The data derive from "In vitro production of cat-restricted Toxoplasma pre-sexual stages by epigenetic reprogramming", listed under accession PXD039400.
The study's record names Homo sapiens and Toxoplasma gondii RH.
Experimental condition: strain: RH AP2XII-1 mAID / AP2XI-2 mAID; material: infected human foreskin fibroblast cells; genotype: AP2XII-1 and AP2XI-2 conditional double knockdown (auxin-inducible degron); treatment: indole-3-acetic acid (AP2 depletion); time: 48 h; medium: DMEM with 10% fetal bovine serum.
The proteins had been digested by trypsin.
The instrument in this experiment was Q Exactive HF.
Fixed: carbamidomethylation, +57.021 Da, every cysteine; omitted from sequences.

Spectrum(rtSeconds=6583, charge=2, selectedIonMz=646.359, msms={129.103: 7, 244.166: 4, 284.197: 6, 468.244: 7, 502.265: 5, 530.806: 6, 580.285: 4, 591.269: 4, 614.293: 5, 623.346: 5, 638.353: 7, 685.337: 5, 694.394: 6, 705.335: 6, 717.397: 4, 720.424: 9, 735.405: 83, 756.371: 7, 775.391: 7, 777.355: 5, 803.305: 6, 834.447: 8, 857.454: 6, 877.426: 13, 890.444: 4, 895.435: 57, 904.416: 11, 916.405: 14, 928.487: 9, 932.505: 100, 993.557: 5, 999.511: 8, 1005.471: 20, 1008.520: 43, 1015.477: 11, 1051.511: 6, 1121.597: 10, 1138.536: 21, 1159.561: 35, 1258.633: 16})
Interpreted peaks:
m/z 129.103: y1-H2O
m/z 284.197: b3
m/z 468.244: y4
m/z 502.265: int PGLYA
m/z 638.353: y6
m/z 717.397: y7-H2O
m/z 735.405: y7
m/z 877.426: y8-H2O
m/z 895.435: y8
m/z 1008.520: y9
m/z 1121.597: y10
Plausible peptides:
- VAILCPGLYASK - confident, 99%
Molecular formula: C59H98N14O16S
Calculated mass: 1290.7006 Da
Explained intensity: 41%
Bonds covered: 6 of 11
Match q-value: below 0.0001
From protein: Hydrolase, alpha/beta fold family protein (BN1205_085830, B9Q1S8)
Protein's organism: Toxoplasma gondii
Order not shown by the fragments: V1-A2, G7-L8, Y9-K12